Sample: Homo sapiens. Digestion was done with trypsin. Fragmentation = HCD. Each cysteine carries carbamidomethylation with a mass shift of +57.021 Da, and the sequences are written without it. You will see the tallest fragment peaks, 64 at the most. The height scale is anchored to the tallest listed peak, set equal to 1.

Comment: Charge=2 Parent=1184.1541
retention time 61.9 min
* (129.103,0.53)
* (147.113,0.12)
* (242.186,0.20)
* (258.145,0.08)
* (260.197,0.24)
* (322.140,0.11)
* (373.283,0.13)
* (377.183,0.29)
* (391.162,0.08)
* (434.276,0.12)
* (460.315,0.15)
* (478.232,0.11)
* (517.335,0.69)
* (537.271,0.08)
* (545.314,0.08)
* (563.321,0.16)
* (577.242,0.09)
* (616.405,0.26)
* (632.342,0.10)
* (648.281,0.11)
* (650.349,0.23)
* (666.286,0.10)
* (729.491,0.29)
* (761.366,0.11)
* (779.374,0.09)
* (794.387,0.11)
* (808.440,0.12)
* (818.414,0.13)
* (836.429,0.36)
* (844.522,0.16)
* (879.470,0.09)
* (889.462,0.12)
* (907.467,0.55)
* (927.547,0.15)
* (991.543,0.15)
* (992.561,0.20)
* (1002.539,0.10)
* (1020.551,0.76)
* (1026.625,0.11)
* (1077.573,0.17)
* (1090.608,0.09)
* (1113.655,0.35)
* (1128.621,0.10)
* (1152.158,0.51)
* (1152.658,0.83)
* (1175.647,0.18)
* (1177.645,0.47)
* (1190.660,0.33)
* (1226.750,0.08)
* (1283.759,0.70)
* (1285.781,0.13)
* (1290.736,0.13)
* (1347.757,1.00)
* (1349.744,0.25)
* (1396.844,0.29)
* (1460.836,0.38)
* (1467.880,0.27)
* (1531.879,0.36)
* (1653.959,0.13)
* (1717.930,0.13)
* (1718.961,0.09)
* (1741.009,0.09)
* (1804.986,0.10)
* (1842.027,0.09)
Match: LKGYTSWAIGLSVM[Oxidation]DLVGSILK (99%)
Modifications: oxidation on M14
Theoretical neutral mass: 2366.2920 Da
Explained intensity: 85%
Backbone bonds with an ion: 18 of 21
Protein match: L-lactate dehydrogenase C chain (LDHC, P07864)
Location: 244-265
Species: Homo sapiens
Precursor neutral mass: 2366.294 Da
Labelled peaks: 129.103 y1-H2O; 147.113 y1; 242.186 b2; 258.145 GLS internal; 260.197 y2; 322.140 GYT internal; 373.283 y3; 460.315 y4; 517.335 y5; 545.314 b5-H2O; 563.321 b5; 616.405 y6; 632.342 b6-H2O; 650.349 b6; 729.491 y7; 808.440 a7; 818.414 b7-H2O; 836.429 b7; 844.522 y8; 879.470 a8; 889.462 b8-H2O; 907.467 b8; 927.547 y9-CH4SO; 991.543 y9; 992.561 a9; 1002.539 b9-H2O; 1020.551 b9; 1026.625 y10-CH4SO; 1077.573 b10; 1090.608 y10; 1113.655 y11-CH4SO; 1152.158 parent-CH4SO++; 1152.658 parent-CH4SO++ M+1; 1175.647 parent-NH3++; 1177.645 y11; 1190.660 b11; 1283.759 y13-CH4SO; 1290.736 y12; 1347.757 y13; 1396.844 y14-CH4SO; 1460.836 y14; 1467.880 y15-CH4SO; 1531.879 y15; 1653.959 y16-CH4SO; 1804.986 y17; 1842.027 y18-CH4SO